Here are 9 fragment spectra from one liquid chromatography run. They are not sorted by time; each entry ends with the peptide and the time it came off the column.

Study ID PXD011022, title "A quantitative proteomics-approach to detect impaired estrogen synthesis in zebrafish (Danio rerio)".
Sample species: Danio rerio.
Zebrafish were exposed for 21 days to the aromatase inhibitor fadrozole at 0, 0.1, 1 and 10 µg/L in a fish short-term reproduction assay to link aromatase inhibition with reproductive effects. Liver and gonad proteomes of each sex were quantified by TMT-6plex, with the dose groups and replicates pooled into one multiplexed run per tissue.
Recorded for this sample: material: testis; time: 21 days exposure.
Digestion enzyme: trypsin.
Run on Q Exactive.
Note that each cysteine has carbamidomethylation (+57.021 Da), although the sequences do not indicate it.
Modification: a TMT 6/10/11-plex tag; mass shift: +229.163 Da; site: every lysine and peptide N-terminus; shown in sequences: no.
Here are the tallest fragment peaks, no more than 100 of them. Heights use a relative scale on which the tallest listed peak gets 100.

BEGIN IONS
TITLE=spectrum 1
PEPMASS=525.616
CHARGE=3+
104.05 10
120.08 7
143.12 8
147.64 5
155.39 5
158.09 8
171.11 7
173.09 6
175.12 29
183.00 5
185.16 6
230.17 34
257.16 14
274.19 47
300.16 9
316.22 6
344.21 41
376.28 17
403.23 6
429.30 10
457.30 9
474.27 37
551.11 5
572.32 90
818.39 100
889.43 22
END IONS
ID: NLDMDAIVAEVR
Confidence in the match: confident
Annotated peaks: 104.05: M immonium; 143.12: VA-28 internal; 158.09: y1-17; 171.11: VA internal; 175.12: y1; 230.17: intact tag; 257.16: y2-17; 274.19: y2; 300.16: DAI internal; 316.22: a1; 344.21: b1; 403.23: y3; 429.30: a2; 457.30: b2; 474.27: y4; 572.32: b3; 818.39: b5; 889.43: b6
RT: 72.8 min

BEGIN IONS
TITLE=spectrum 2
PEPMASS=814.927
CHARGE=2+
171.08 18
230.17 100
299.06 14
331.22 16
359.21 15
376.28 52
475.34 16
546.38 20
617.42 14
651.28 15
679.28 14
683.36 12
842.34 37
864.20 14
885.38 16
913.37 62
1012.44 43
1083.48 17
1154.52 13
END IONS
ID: ECCYAVAAVK
Confidence in the match: confident
Annotated peaks: 230.17: intact tag; 331.22: a1; 359.21: b1; 376.28: y1; 475.34: y2; 546.38: y3; 617.42: y4; 651.28: a3; 679.28: b3; 842.34: b4; 885.38: a5; 913.37: b5; 1012.44: b6; 1083.48: b7; 1154.52: b8
RT: 22.7 min

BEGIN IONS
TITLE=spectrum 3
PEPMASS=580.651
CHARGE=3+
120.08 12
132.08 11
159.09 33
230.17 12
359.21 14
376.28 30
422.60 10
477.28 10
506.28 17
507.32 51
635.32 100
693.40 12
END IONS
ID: EFEPLTTWMK
Confidence in the match: confident
Annotated peaks: 120.08: F immonium; 159.09: W immonium; 230.17: intact tag; 359.21: b1; 376.28: y1; 506.28: b2; 507.32: y2; 635.32: b3; 693.40: y3
RT: 94.6 min

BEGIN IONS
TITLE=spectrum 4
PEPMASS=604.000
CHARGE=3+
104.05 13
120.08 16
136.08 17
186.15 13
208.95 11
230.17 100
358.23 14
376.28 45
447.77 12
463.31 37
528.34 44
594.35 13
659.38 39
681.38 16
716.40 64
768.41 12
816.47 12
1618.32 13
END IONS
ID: NLAMGVNLSSMSK
Confidence in the match: confident
Annotated peaks: 104.05: M immonium; 230.17: intact tag; 376.28: y1; 463.31: y2; 528.34: b3; 594.35: y3; 659.38: b4; 681.38: y4; 716.40: b5; 768.41: y5
RT: 54.1 min

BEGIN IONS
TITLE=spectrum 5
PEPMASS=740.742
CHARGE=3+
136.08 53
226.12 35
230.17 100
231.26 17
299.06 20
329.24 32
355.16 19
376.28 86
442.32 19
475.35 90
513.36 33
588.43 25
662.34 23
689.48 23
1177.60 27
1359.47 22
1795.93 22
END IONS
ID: VLAQNSGYDPQETLVK
Confidence in the match: confident
Annotated peaks: 136.08: Y immonium; 226.12: PQ internal; 230.17: intact tag; 329.24: b1; 355.16: PQE internal; 376.28: y1; 442.32: b2; 475.35: y2; 513.36: b3; 588.43: y3; 689.48: y4; 1177.60: b9
RT: 42.6 min

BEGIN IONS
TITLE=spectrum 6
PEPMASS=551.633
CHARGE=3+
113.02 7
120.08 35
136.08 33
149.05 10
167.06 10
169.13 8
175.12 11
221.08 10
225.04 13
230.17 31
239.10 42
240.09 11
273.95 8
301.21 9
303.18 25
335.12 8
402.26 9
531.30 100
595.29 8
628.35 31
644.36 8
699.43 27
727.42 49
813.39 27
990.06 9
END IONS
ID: ATEPVIAFYEQR
Confidence in the match: confident
Annotated peaks: 120.08: F immonium; 136.08: Y immonium; 175.12: y1; 230.17: intact tag; 301.21: b1; 303.18: y2; 402.26: b2; 531.30: b3; 595.29: y4; 628.35: b4; 699.43: a5; 727.42: b5; 813.39: y6
RT: 52.1 min

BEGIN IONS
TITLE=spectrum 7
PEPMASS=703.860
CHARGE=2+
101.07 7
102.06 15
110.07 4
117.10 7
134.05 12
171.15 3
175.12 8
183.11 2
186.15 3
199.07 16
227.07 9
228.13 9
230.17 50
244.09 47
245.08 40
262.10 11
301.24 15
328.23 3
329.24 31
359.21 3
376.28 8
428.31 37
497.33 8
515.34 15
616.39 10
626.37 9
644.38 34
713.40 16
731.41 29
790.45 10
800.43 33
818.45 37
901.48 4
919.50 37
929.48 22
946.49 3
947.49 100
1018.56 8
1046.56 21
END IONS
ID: VVSESSEVVQD
Confidence in the match: confident
Annotated peaks: 101.07: Q immonium; 102.06: E immonium; 134.05: y1; 228.13: VQ internal; 230.17: intact tag; 244.09: y2-18; 245.08: y2-17; 262.10: y2; 301.24: a1; 329.24: b1; 428.31: b2; 497.33: b3-18; 515.34: b3; 616.39: a4; 626.37: b4-18; 644.38: b4; 713.40: b5-18; 731.41: b5; 790.45: a6; 800.43: b6-18; 818.45: b6; 919.50: a7; 929.48: b7-18; 947.49: b7; 1018.56: a8; 1046.56: b8
RT: 19.5 min

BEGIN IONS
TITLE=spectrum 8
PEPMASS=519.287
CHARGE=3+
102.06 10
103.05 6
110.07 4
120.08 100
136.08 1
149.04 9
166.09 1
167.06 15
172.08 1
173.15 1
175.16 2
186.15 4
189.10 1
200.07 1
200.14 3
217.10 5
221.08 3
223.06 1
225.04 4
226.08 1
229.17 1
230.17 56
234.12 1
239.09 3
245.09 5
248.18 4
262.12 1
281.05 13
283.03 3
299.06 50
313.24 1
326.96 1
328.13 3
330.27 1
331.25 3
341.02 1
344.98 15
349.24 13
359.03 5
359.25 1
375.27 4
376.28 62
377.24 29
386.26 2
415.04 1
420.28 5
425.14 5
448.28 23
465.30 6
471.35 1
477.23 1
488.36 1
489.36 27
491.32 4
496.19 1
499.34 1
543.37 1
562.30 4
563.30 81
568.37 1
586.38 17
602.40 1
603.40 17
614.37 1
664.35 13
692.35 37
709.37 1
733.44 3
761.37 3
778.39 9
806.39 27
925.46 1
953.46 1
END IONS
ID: FADENFNLK
Confidence in the match: confident
Annotated peaks: 102.06: E immonium; 120.08: F immonium; 230.17: intact tag; 234.12: NF-28 internal; 262.12: NF internal; 349.24: a1; 359.25: y1-17; 376.28: y1; 377.24: b1; 420.28: a2; 448.28: b2; 471.35: y2-18; 489.36: y2; 563.30: b3; 586.38: y3-17; 603.40: y3; 664.35: a4; 692.35: b4; 733.44: y4-17; 778.39: a5; 806.39: b5; 925.46: a6; 953.46: b6
RT: 48.9 min

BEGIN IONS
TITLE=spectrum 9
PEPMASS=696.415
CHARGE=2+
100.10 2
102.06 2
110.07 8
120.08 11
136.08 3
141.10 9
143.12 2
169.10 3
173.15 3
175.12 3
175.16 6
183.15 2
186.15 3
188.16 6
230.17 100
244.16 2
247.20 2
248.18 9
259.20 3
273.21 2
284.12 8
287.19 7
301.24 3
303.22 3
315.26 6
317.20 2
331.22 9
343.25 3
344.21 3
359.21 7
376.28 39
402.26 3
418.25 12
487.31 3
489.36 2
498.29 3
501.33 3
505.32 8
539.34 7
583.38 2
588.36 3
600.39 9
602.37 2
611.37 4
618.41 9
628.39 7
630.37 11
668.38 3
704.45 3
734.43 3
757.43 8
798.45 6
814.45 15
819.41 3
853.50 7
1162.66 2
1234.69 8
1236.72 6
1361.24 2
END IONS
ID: GPGGLLEYK
Confidence in the match: confident
Annotated peaks: 102.06: E immonium; 136.08: Y immonium; 230.17: intact tag; 259.20: a1; 287.19: b1; 376.28: y1; 498.29: b4; 539.34: y2; 583.38: a5; 611.37: b5; 668.38: y3; 853.50: b7
RT: 40.1 min